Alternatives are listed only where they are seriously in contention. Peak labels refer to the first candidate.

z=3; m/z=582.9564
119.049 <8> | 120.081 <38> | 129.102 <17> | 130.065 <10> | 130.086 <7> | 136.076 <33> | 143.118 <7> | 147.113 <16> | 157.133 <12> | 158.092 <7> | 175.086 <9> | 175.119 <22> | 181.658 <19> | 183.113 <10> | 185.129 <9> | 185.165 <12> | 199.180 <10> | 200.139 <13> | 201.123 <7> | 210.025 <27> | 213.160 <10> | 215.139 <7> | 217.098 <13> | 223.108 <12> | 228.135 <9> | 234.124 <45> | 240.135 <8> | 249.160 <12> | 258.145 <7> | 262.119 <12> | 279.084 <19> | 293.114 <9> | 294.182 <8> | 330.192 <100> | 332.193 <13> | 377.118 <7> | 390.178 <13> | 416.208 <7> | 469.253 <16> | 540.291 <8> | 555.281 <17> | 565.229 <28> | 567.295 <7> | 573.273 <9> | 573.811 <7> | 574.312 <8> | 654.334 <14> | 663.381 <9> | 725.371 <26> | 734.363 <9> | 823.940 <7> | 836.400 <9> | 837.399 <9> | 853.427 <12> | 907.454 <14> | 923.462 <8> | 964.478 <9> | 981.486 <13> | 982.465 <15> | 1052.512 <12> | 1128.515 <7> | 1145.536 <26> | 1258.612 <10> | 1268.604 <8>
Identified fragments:
| m/z | ion |
|---|---|
| 147.113 | y(1) +K |
| 332.193 | y(3) +GQ |
| 469.253 | y(4) +H |
| 540.291 | y(5) +A |
| 654.334 | y(6) +N |
| 725.371 | y(7) +A |
| 853.427 | y(8) +Q |
| 982.465 | y(9) +E |
| 1145.536 | y(10) +Y |
| 573.273 | y(10)^2 |
| 1258.612 | y(11) +I |
| 262.119 | b(2) +NF |
| 390.178 | b(3) +Q |
| 129.102 | y(1)-H2O |
| 130.086 | y(1)-NH3 |
| 258.145 | y(2)-NH3 |
| 836.400 | y(8)-NH3 |
| 1128.515 | y(10)-NH3 |
| 734.363 | y(13)-H2O^2 |
| 234.124 | a(2) |
| 120.081 | imm(F) |
| 136.076 | imm(Y) |
Candidate peptides: {"NFQVIYEQANAHGQK": "99%"}
Modified residues: none; Chemical formula: C77H115N23O24; Share of listed intensity explained: 39%; Observed mass: 1745.847 Da; Stretches of unproven order: N1-F2, G13-Q14

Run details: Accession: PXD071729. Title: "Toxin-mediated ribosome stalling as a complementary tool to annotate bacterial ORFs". The sample derives from Mycobacterium tuberculosis H37Rv. Proteins were subjected to digestion with trypsin. Acquisition instrument: Orbitrap Eclipse.